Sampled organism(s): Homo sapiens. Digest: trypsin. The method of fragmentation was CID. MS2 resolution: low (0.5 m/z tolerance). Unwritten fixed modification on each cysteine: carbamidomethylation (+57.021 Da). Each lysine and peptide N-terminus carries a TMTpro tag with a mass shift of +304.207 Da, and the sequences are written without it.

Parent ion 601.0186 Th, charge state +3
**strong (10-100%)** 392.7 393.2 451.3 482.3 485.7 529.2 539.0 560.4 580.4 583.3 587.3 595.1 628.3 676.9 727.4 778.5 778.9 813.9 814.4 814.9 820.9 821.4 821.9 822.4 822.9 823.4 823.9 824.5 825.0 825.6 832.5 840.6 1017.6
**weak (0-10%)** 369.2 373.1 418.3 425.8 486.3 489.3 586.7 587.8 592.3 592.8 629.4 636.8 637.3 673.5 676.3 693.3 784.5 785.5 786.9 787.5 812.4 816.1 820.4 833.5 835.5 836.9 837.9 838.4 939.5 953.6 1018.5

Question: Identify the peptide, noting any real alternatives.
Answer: LAALTAGDRVPWAR - 99%

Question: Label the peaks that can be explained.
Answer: 392.7 y6(2+); 418.3 b1; 489.3 b2; 529.2 y4; 560.4 b3; 587.3 b9(2+); 595.1 precursor-H2O(3+); 628.3 y5; 636.8 b10(2+); 673.5 b4; 778.9 b12(2+); 784.5 y6; 814.4 b13(2+); 939.5 y8-NH3; 1017.6 b8; 1018.5 b8 13C

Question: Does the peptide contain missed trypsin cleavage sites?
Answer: Cleavage did not occur after R9; the total is 1.

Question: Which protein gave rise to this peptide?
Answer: Carnitine O-palmitoyltransferase 1, liver isoform (CPT1A, P50416), residues 380 to 393.

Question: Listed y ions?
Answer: y4, y5 and y6.

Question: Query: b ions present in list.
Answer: b1, b2, b3, b4, b8, b9, b10, b12 and b13.